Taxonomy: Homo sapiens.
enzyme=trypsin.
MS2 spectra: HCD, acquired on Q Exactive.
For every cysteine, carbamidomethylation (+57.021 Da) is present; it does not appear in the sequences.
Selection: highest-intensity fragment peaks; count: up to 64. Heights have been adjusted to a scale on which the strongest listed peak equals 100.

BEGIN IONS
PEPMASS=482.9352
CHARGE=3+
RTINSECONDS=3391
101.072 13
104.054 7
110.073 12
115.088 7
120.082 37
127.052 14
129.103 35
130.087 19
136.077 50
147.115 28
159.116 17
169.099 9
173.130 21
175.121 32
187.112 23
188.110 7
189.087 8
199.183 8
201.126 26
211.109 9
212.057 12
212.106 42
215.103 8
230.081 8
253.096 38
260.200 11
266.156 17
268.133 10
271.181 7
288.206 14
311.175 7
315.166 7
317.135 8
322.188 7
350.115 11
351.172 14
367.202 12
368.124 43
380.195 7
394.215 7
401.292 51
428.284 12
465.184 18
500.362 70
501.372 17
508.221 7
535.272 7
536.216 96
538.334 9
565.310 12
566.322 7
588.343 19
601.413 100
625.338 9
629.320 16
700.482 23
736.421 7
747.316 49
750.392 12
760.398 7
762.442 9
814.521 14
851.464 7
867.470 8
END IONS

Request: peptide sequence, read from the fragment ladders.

In neutral form, the 3+ precursor at m/z 482.9352 has a mass of 1445.784 Da.

From the C-terminus, the y series, with water plus one proton (19.018) as its origin:
y1 175.121: +156.103 = R
y2 288.206: +113.085 = L/I
y3 401.292: +113.086 = L/I
y4 500.362: +99.070 = V
y5 601.413: +101.051 = T
y6 700.482: +99.069 = V
y7 814.521: +114.039 = N
Whole peptide (MH+) minus the last y ion: 632.27 = a gap, left open

b series, reading in from the N-terminus, initial value a proton (1.007):
b2 253.096: +252.089 = a gap consistent with D + H
b3 368.124: +115.028 = D
b4 465.184: +97.060 = P
b5 536.216: +71.032 = A
b7 747.316: +211.100 = a gap consistent with N + P

Joining the ladders at b 536.216 and y 814.521: 97.06 = P

So far the sequence reads {252.089}DPAPNVTVLLR, with masses in place of the unread parts. L = Leu or Ile.

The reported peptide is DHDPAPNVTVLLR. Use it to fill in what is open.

252.089 = DH (calculated 252.086)
Whole peptide: calculated 1445.763 Da, measured 1445.784.

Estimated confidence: confident, 99%
Peak identities:
- y_5, 601.413
- b_5, 536.216
- y_4, 500.362
- y_3, 401.292
- b_7, 747.316
- b_3, 368.124
- PN internal, 212.106
- b_2, 253.096
- y_1, 175.121
- VT internal, 201.126
- y_6, 700.482
- VT-CO internal, 173.130
- b_4, 465.184
- y_7, 814.521
- y_2, 288.206
- b_2²⁺, 127.052
- Imm-H, 110.073
- b_3-H2O, 350.115
- PA internal, 169.099
- b_6²⁺, 317.135
- a_5, 508.221
- y_2-NH3, 271.181
- PAPN internal, 380.195
- PNV internal, 311.175